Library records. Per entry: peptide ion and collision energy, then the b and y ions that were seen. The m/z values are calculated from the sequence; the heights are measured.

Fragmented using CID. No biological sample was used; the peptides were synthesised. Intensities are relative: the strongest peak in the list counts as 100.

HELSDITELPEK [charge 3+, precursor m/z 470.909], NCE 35
147.113 / 2 [y1]
187.108 / 4 [y3++]
234.116 / 1 [b4++]
243.650 / 1 [y4++]
267.109 / 2 [b2]
276.155 / 1 [y2]
291.630 / 1 [b5++]
308.171 / 5 [y5++]
348.172 / 33 [b6++]
358.695 / 100 [y6++]
373.208 / 36 [y3]
380.193 / 2 [b3]
398.695 / 82 [b7++]
415.237 / 14 [y7++]
463.217 / 6 [b8++]
467.225 / 1 [b4]
486.292 / 35 [y4]
516.266 / 1 [y9++]
519.759 / 38 [b9++]
582.252 / 83 [b5]
615.335 / 64 [y5]
632.806 / 10 [b11++]
637.330 / 1 [y11++]
695.336 / 61 [b6]
716.383 / 92 [y6]
796.384 / 5 [b7]
829.467 / 1 [y7]
925.426 / 9 [b8]
944.494 / 1 [y8]
1038.510 / 2 [b9]

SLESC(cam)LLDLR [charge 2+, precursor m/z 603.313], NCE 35
175.119 / 4 [y1]
201.123 / 21 [b2]
288.203 / 47 [y2]
315.203 / 1 [y5++]
330.166 / 17 [b3]
395.218 / 3 [y6++]
403.230 / 100 [y3]
417.198 / 9 [b4]
438.734 / 2 [y7++]
503.255 / 46 [y8++]
516.314 / 55 [y4]
559.797 / 12 [y9++]
577.229 / 13 [b5]
629.398 / 31 [y5]
690.313 / 18 [b6]
789.429 / 29 [y6]
803.397 / 39 [b7]
876.461 / 84 [y7]
918.424 / 29 [b8]
1005.503 / 77 [y8]
1031.508 / 13 [b9]
1118.587 / 1 [y9]

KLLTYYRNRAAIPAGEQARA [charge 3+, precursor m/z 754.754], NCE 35
223.130 / 1 [y4++]
242.186 / 2 [b2]
246.156 / 1 [y2]
310.194 / 1 [b5++]
316.162 / 1 [y6++]
317.193 / 2 [y3]
351.680 / 1 [y7++]
355.270 / 4 [b3]
400.206 / 9 [y8++]
445.252 / 23 [y4]
456.318 / 3 [b4]
492.267 / 1 [y10++]
527.786 / 2 [y11++]
574.294 / 4 [y5]
604.849 / 27 [b9++]
605.836 / 16 [y12++]
619.381 / 7 [b5]
631.316 / 17 [y6]
640.367 / 9 [b10++]
662.858 / 21 [y13++]
675.886 / 14 [b11++]
702.353 / 19 [y7]
782.445 / 13 [b6]
799.406 / 100 [y8]
816.473 / 9 [b14++]
822.440 / 5 [y15++]
844.983 / 16 [b15++]
903.972 / 5 [y16++]
909.505 / 96 [b16++]
912.490 / 15 [y9]
938.546 / 8 [b7]
954.495 / 11 [y17++]
973.534 / 27 [b17++]
983.527 / 17 [y10]
1009.053 / 25 [b18++]
1011.037 / 14 [y18++]
1052.589 / 4 [b8]
1054.564 / 28 [y11]
1067.579 / 7 [y19++]
1208.690 / 1 [b9]
1210.665 / 1 [y12]
1279.727 / 1 [b10]
1324.708 / 1 [y13]
1350.764 / 1 [b11]
1463.848 / 1 [b12]
1560.901 / 1 [b13]
1643.872 / 1 [y15]

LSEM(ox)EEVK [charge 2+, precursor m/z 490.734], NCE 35
147.113 / 6 [y1]
201.123 / 23 [b2]
246.181 / 33 [y2]
326.155 / 1 [y5++]
330.166 / 2 [b3]
375.224 / 8 [y3]
390.676 / 11 [y6++]
434.192 / 17 [y7++]
477.201 / 3 [b4]
504.266 / 8 [y4]
606.244 / 3 [b5]
651.302 / 24 [y5]
735.287 / 23 [b6]
780.344 / 100 [y6]
834.355 / 20 [b7]
867.376 / 67 [y7]

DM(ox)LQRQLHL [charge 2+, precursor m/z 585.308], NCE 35
263.070 / 4 [b2]
269.161 / 21 [y2]
330.660 / 1 [b5++]
376.154 / 2 [b3]
382.245 / 4 [y3]
394.690 / 1 [b6++]
397.735 / 1 [y6++]
451.232 / 3 [b7++]
454.277 / 6 [y7++]
504.212 / 1 [b4]
510.303 / 6 [y4]
519.761 / 100 [b8++]
527.795 / 26 [y8++]
660.313 / 3 [b5]
666.405 / 7 [y5]
788.372 / 6 [b6]
794.463 / 3 [y6]
901.456 / 47 [b7]
907.547 / 3 [y7]
1038.515 / 1 [b8]

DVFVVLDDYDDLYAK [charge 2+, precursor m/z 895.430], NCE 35
362.171 / 20 [b3]
381.213 / 18 [y3]
444.211 / 1 [y7++]
461.239 / 37 [b4]
494.297 / 5 [y4]
559.238 / 1 [y9++]
560.308 / 40 [b5]
609.324 / 9 [y5]
615.780 / 1 [y10++]
665.314 / 1 [y11++]
673.392 / 32 [b6]
714.848 / 3 [y12++]
724.351 / 18 [y6]
788.383 / 38 [y13++]
788.419 / 38 [b7]
837.917 / 1 [y14++]
887.415 / 8 [y7]
903.446 / 2 [b8]
1002.441 / 32 [y8]
1066.509 / 13 [b9]
1117.468 / 100 [y9]
1181.536 / 4 [b10]
1230.552 / 85 [y10]
1296.563 / 4 [b11]
1329.621 / 54 [y11]
1409.647 / 24 [b12]
1428.689 / 8 [y12]
1572.710 / 23 [b13]
1575.758 / 2 [y13]
1643.748 / 8 [b14]

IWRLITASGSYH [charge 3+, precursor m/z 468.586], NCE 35
156.077 / 30 [y1]
160.074 / 1 [y2++]
232.100 / 1 [y4++]
275.616 / 17 [y5++]
285.182 / 8 [b4++]
300.171 / 10 [b2]
311.135 / 11 [y6++]
319.140 / 5 [y2]
341.724 / 37 [b5++]
361.659 / 30 [y7++]
392.247 / 27 [b6++]
406.172 / 13 [y3]
418.201 / 2 [y8++]
427.766 / 42 [b7++]
456.272 / 38 [b3]
463.194 / 36 [y4]
471.282 / 1 [b8++]
499.793 / 2 [b9++]
543.309 / 13 [b10++]
550.226 / 100 [y5]
552.793 / 28 [y10++]
569.356 / 31 [b4]
621.263 / 47 [y6]
645.833 / 49 [y11++]
682.440 / 40 [b5]
722.310 / 45 [y7]
783.488 / 16 [b6]
835.394 / 2 [y8]
854.525 / 9 [b7]
941.557 / 1 [b8]
948.479 / 1 [y9]
1085.610 / 1 [b10]

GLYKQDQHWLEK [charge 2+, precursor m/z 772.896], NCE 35
276.155 / 9 [y2]
334.176 / 7 [b3]
353.182 / 1 [b6++]
389.239 / 22 [y3]
417.211 / 1 [b7++]
462.271 / 6 [b4]
478.235 / 1 [y7++]
485.741 / 7 [b8++]
542.265 / 6 [y8++]
575.319 / 49 [y4]
578.780 / 12 [b9++]
590.330 / 19 [b5]
606.312 / 35 [y9++]
635.322 / 29 [b10++]
687.844 / 93 [y10++]
699.844 / 100 [b11++]
705.357 / 59 [b6]
712.378 / 35 [y5]
744.386 / 10 [y11++]
833.415 / 15 [b7]
840.436 / 45 [y6]
955.463 / 57 [y7]
970.474 / 58 [b8]
1083.522 / 73 [y8]
1156.553 / 42 [b9]
1211.617 / 22 [y9]
1269.637 / 47 [b10]
1374.680 / 5 [y10]
1398.680 / 13 [b11]

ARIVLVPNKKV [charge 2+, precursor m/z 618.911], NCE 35
228.146 / 2 [b2]
246.181 / 15 [y2]
277.195 / 2 [b5++]
293.190 / 1 [y5++]
341.230 / 3 [b3]
342.724 / 2 [y6++]
374.276 / 20 [y3]
375.255 / 7 [b7++]
399.266 / 2 [y7++]
432.277 / 1 [b8++]
440.298 / 4 [b4]
488.319 / 5 [y4]
496.324 / 6 [b9++]
505.342 / 2 [y9++]
553.382 / 13 [b5]
560.372 / 100 [b10++]
583.393 / 17 [y10++]
585.372 / 29 [y5]
652.450 / 75 [b6]
684.440 / 2 [y6]
749.503 / 1 [b7]
797.524 / 2 [y7]
863.546 / 15 [b8]
896.593 / 1 [y8]
991.641 / 51 [b9]
1009.677 / 2 [y9]
1119.736 / 1 [b10]

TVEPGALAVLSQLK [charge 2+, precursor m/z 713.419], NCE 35
201.123 / 1 [b2]
260.197 / 4 [y2]
330.166 / 18 [b3]
379.742 / 1 [y7++]
388.255 / 7 [y3]
427.219 / 1 [b4]
436.284 / 1 [y8++]
475.287 / 28 [y4]
484.240 / 1 [b5]
500.314 / 1 [y10++]
548.840 / 96 [y11++]
555.277 / 7 [b6]
588.372 / 25 [y5]
662.895 / 1 [y13++]
668.361 / 10 [b7]
687.440 / 21 [y6]
739.398 / 7 [b8]
758.477 / 30 [y7]
838.467 / 9 [b9]
871.561 / 18 [y8]
942.598 / 4 [y9]
951.551 / 12 [b10]
999.620 / 4 [y10]
1038.583 / 5 [b11]
1096.672 / 100 [y11]
1166.642 / 3 [b12]
1225.715 / 18 [y12]
1279.726 / 5 [b13]

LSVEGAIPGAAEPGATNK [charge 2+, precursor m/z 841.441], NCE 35
261.156 / 1 [y2]
300.192 / 1 [b3]
362.203 / 1 [y3]
429.234 / 1 [b4]
433.241 / 1 [y4]
458.230 / 1 [y10++]
486.256 / 1 [b5]
490.262 / 1 [y5]
506.757 / 1 [y11++]
557.293 / 5 [b6]
563.299 / 1 [y12++]
587.315 / 12 [y6]
627.328 / 1 [y14++]
670.377 / 14 [b7]
691.849 / 1 [y15++]
716.357 / 3 [y7]
741.383 / 1 [y16++]
767.430 / 1 [b8]
784.899 / 1 [y17++]
787.394 / 4 [y8]
824.451 / 1 [b9]
858.432 / 1 [y9]
895.488 / 2 [b10]
915.453 / 2 [y10]
966.525 / 2 [b11]
1012.506 / 100 [y11]
1095.568 / 8 [b12]
1125.590 / 7 [y12]
1192.621 / 1 [b13]
1196.627 / 1 [y13]
1249.642 / 1 [b14]
1253.648 / 3 [y14]
1320.679 / 1 [b15]
1382.691 / 1 [y15]
1421.727 / 1 [b16]
1481.759 / 1 [y16]
1535.770 / 1 [b17]

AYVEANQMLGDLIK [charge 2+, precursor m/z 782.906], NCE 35
235.108 / 10 [b2]
260.197 / 8 [y2]
334.176 / 15 [b3]
373.281 / 16 [y3]
395.231 / 2 [y7++]
459.260 / 1 [y8++]
463.219 / 13 [b4]
488.308 / 28 [y4]
516.281 / 3 [y9++]
534.256 / 21 [b5]
545.329 / 97 [y5]
551.800 / 2 [y10++]
616.321 / 12 [y11++]
648.299 / 10 [b6]
658.413 / 51 [y6]
665.855 / 100 [y12++]
747.387 / 8 [y13++]
776.357 / 3 [b7]
789.454 / 43 [y7]
907.398 / 20 [b8]
917.512 / 33 [y8]
1020.482 / 44 [b9]
1031.555 / 79 [y9]
1077.503 / 18 [b10]
1102.593 / 65 [y10]
1192.530 / 16 [b11]
1231.635 / 68 [y11]
1305.614 / 15 [b12]
1330.703 / 11 [y12]
1418.698 / 43 [b13]